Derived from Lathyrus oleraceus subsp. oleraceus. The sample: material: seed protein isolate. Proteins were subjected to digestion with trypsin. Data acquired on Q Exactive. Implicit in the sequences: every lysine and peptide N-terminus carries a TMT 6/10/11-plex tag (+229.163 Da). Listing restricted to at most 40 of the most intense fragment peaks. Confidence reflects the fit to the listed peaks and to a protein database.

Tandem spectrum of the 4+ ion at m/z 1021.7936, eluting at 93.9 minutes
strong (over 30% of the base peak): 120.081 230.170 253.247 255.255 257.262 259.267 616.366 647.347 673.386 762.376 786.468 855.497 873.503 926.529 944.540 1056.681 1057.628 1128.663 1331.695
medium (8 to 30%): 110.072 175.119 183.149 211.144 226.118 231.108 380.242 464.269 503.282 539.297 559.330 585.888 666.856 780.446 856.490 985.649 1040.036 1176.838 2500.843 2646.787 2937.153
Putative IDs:
1. SWLGISALAFTEQIATSPLYTASDKPN(+0.98)DIGNSTR: probable, 85%
Formula: C176[13C]8H289N43[15N]2O59
Calculated monoisotopic mass: 4083.1206 Da
Precursor error: +6.0 ppm
Backbone bonds with an ion: 12 of 33
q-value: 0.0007
Taxon: Pisum sativum
Observed mass: 4083.145 Da
Annotated peaks: imm(F) at 120.081; y1 at 175.119; internal PL-28 at 183.149; internal PL at 211.144; whole tag at 230.170; b2 at 503.282; b3 at 616.366; y6 at 647.347; b4 at 673.386; y7 at 762.376; b5 at 786.468; b6-18 at 855.497; b6 at 873.503; b7-18 at 926.529; b7 at 944.540; y17^2 at 1040.036; b8 at 1057.628; b9 at 1128.663